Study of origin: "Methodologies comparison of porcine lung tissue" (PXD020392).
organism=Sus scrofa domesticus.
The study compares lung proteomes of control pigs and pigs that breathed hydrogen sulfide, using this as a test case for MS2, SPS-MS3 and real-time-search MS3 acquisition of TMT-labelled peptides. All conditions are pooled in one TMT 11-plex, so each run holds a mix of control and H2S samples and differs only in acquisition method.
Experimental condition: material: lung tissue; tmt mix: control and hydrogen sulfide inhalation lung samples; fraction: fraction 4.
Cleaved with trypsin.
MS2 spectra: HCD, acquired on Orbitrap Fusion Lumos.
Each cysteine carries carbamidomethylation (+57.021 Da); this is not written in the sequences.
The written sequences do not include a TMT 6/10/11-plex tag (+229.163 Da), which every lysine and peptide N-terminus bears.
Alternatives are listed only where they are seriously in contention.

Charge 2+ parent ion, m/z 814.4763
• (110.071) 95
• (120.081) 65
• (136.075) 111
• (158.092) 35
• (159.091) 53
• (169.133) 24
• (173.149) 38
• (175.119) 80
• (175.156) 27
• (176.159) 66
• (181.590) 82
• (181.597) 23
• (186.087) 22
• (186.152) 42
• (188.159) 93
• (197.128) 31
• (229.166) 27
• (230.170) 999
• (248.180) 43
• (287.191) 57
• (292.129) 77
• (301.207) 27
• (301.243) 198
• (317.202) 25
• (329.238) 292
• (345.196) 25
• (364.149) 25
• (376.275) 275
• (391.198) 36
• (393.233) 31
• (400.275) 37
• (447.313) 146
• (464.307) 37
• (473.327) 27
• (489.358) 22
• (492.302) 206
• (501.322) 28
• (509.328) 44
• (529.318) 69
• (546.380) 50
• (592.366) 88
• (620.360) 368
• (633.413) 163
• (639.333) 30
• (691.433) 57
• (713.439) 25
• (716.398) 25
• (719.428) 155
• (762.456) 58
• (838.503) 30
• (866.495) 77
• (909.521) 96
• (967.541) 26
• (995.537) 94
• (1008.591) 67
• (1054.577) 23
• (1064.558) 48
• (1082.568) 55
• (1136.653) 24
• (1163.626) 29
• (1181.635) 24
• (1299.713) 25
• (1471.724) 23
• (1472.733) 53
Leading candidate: VYQVFESVAK
Probability correct: 0.99
Modified residues: only the fixed ones
Formula: C71[13C]8H124N14[15N]2O20
Explained intensity: 75%
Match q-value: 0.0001
Protein match: 2-methoxy-6-polyprenyl-1,4-benzoquinol methylase, mitochondrial (COQ5, F1RJK0)
Protein's organism: Sus scrofa
Order not shown by the fragments: none
Peak assignments:
- imm. F, 120.08
- imm. Y, 136.08
- whole tag, 230.17
- int YQ, 292.13
- a1, 301.24
- b1, 329.24
- int FES, 364.15
- y1, 376.28
- int YQV, 391.20
- y2, 447.31
- a2, 464.31
- b2, 492.30
- y3, 546.38
- a3, 592.37
- b3, 620.36
- y4, 633.41
- a4, 691.43
- b4, 719.43
- y5, 762.46
- a5, 838.50
- b5, 866.50
- y6, 909.52
- a6, 967.54
- b6, 995.54
- y7, 1008.59
- a7, 1054.58
- b7-H2O, 1064.56
- b7, 1082.57
- y8, 1136.65
- b8-H2O, 1163.63
- b8, 1181.64
- y9, 1299.71